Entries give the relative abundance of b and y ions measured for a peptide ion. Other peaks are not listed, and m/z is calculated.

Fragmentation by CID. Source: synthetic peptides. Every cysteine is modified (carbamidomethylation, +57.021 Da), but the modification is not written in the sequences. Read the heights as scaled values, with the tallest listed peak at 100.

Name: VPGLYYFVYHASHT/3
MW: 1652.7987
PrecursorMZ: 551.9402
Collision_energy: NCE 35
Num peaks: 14
407.696 13 y7^2
415.194 13 y4
481.230 13 y8^2
530.297 33 b5
562.762 7 y9^2
620.313 13 b10^2
644.293 60 y10^2
700.835 13 y11^2
715.316 33 y6
729.346 87 y12^2
767.878 13 b13^2
777.872 100 y13^2
840.429 13 b7
939.497 7 b8

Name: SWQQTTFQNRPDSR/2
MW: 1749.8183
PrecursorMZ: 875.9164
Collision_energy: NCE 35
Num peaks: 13
262.151 23 y2
274.119 1 b2
474.231 7 y4
611.302 1 y10^2
631.283 1 b5
675.331 2 y11^2
739.361 2 y12^2
744.375 2 y6
832.400 2 y13^2
1019.502 1 y8
1277.602 10 b10
1489.682 100 b12
1576.714 2 b13

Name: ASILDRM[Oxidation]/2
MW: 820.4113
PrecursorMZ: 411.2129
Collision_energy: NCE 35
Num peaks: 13
159.076 9 b2
166.053 10 y1
272.160 15 b3
322.154 7 y2
332.178 77 y5^2
375.694 10 y6^2
385.245 23 b4
437.181 63 y3
500.271 3 b5
550.265 100 y4
656.373 15 b6
663.349 32 y5
750.381 2 y6